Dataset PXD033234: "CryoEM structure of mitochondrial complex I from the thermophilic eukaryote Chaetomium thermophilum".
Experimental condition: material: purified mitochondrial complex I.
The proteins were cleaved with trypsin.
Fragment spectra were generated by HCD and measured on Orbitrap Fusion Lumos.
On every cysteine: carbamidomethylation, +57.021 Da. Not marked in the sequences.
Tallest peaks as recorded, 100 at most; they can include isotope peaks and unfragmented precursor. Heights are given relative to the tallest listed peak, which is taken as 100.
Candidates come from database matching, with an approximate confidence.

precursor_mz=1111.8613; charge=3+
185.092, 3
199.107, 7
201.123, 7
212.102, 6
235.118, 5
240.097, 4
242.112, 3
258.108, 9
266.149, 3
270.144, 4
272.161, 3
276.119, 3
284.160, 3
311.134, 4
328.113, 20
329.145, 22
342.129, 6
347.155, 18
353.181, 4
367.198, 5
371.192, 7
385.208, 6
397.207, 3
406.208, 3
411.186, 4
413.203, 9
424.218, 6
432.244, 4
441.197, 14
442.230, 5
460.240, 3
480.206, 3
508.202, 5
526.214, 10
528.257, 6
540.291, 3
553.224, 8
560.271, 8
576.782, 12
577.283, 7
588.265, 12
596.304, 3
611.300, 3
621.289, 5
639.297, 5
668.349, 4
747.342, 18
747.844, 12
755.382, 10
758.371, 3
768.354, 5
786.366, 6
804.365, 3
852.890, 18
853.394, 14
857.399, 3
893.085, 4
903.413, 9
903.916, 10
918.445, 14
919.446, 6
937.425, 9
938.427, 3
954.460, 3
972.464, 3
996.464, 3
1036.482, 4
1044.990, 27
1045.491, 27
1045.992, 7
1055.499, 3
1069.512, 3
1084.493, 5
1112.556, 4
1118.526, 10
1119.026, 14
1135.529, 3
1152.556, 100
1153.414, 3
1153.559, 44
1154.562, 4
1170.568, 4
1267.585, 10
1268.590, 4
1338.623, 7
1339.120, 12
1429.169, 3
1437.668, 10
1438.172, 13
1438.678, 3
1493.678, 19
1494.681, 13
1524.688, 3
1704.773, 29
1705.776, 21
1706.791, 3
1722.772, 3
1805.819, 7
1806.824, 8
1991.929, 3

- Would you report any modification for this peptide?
  No reportable modification.

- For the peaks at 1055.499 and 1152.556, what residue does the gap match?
  Here the gap is 97.057, a match for proline (P) with its residue mass of 97.053.

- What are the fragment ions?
  185.092	int(PS)
199.107	int(PT)
201.123	b2
212.102	int(PN)
235.118	int(PH)
258.108	int(SST-H2O)
266.149	int(PSV-H2O)
270.144	b3-H2O
276.119	int(SST)
284.160	int(PSV)
328.113	int(PDD)
342.129	int(PED)
347.155	int(SSTA)
367.198	int(APTP)
371.192	b4-H2O
385.208	int(PSVT)
411.186	int(PTPD)
432.244	a5
441.197	int(PDDI)
442.230	b5-H2O
460.240	b5
526.214	int(PTPDD)
528.257	y8(2+)
540.291	y4
553.224	int(PNPED)
576.782	y9(2+)
577.283	y9(2+) 13C
588.265	int(PDDIF)
596.304	int(PSVTPN)
639.297	int(PTPDDI)
668.349	y5
747.342	y12(2+)
747.844	y12(2+) 13C
804.365	y13(2+)
852.890	y14(2+)
853.394	y14(2+) 13C
903.413	y15(2+)
903.916	y15(2+) 13C
918.445	y7
919.446	y7 13C
996.464	y17(2+)
1036.482	y18-NH3(2+)
1044.990	y18(2+)
1045.491	y18(2+) 13C
1045.992	y18(2+) 13C2
1055.499	y8
1118.526	y19(2+)
1119.026	y19(2+) 13C
1135.529	y9-NH3
1152.556	y9
1153.559	y9 13C
1154.562	y9 13C2
1267.585	y10
1268.590	y10 13C
1338.623	y23(2+)
1339.120	y23(2+) 13C
1429.169	y25-NH3(2+)
1437.668	y25(2+)
1438.172	y25(2+) 13C
1438.678	y25(2+) 13C2
1493.678	y12
1494.681	y12 13C
1704.773	y14
1705.776	y14 13C
1706.791	y14 13C2
1805.819	y15
1806.824	y15 13C
1991.929	y17

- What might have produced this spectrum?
  1. ISSTAPTPDDIFPSVTPNPEDPHYSQFFAR - 99%

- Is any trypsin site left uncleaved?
  No missed cleavages.

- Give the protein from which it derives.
  Inositol or phosphatidylinositol phosphatase-like protein (CTHT_0007930, G0RZX1, Chaetomium thermophilum), residues 337 to 366.

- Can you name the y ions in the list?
  y4, y5, y7, y8, y9, y10, y12, y13, y14, y15, y17, y18, y19, y23 and y25.

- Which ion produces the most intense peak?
  The ion y9 accounts for m/z 1152.556: the last 9 residues (PHYSQFFAR), charge 1+.